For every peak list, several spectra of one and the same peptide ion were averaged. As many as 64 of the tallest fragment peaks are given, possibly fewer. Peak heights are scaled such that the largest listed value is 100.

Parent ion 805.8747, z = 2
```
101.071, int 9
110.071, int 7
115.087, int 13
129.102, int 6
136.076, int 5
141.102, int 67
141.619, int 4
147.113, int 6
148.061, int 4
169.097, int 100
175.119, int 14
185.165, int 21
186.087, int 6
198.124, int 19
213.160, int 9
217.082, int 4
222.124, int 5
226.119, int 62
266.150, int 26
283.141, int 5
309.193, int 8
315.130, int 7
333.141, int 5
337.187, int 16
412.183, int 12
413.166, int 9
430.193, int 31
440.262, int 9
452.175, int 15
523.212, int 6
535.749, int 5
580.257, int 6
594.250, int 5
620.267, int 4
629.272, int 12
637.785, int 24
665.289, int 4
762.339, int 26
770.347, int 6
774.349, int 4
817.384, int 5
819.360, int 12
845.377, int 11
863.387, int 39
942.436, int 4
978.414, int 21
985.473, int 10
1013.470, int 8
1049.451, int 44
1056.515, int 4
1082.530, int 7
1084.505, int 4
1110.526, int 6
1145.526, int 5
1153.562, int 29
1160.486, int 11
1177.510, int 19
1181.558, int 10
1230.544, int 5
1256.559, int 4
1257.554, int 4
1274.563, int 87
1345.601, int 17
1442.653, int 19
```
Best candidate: PAPAPQADTPAAAPQGE and a sodium ion in place of a proton (+21.982 Da), position not fixed by the fragments
Reliability: confident, 98%
Protein match: Protein HemX (hemX, P09127)
Peak assignments: 101.071 [imm(Q)]; 141.102 [a_2]; 169.097 [b_2]; 186.087 [internal QG]; 198.124 [internal PQ-CO]; 217.082 [internal DT]; 226.119 [internal PQ]; 266.150 [b_3]; 283.141 [internal PQG]; 309.193 [a_4]; 315.130 [internal QAD]; 337.187 [b_4]; 412.183 [internal PQAD]; 452.175 [y_4]; 523.212 [y_5]; 594.250 [y_6]; 665.289 [y_7]; 762.339 [y_8]; 845.377 [y_9-H2O]; 863.387 [y_9]; 978.414 [y_10]; 1049.451 [y_11]; 1160.486 [y_12-NH3]; 1177.510 [y_12]; 1256.559 [y_13-H2O]; 1257.554 [y_13-H2O 13C]; 1274.563 [y_13]; 1345.601 [y_14]; 1442.653 [y_15]

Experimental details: Derived from Escherichia coli. Dissociation method: HCD.